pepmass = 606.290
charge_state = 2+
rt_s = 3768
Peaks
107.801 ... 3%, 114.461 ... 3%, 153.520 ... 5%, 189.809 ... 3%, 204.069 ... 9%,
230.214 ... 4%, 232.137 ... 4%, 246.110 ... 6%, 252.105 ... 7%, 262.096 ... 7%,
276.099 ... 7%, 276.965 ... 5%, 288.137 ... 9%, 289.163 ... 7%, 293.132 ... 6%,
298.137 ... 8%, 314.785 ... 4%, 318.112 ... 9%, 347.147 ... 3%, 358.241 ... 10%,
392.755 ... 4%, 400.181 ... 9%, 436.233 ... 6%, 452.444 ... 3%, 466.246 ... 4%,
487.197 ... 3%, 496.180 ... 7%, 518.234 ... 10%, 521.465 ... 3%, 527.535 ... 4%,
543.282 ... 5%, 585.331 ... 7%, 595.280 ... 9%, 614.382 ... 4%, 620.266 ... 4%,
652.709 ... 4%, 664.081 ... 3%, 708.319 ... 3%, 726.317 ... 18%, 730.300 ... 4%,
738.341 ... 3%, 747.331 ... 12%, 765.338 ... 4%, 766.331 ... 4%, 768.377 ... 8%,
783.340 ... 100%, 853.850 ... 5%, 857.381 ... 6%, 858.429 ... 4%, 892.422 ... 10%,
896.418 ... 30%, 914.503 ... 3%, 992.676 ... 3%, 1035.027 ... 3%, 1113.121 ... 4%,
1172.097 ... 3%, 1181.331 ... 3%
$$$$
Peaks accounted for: y2 = 232.137; b3-18 = 298.137; y4 = 466.246; y5 = 595.280; y6-18 = 708.319; y6 = 726.317; y7-18 = 765.338; y7 = 783.340; y8 = 896.418
Putative IDs:
- DSLLGMEFSGR 99%
Explained intensity: 41% | Backbone bonds with an ion: 6 of 10 | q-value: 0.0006 | Order not fixed by the main ion series: D1-L3, F8-S9, G10-R11

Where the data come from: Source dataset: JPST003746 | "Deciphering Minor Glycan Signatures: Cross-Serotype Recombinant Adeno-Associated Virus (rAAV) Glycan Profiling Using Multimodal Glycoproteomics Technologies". Recorded for this sample: organism: adeno-associated virus (recombinant vector); strain: AAV serotype 5; material: purified recombinant AAV vector preparation. The peptides come from proteins digested with Asp-N. Mass spectrometer: timsTOF fleX MALDI-2.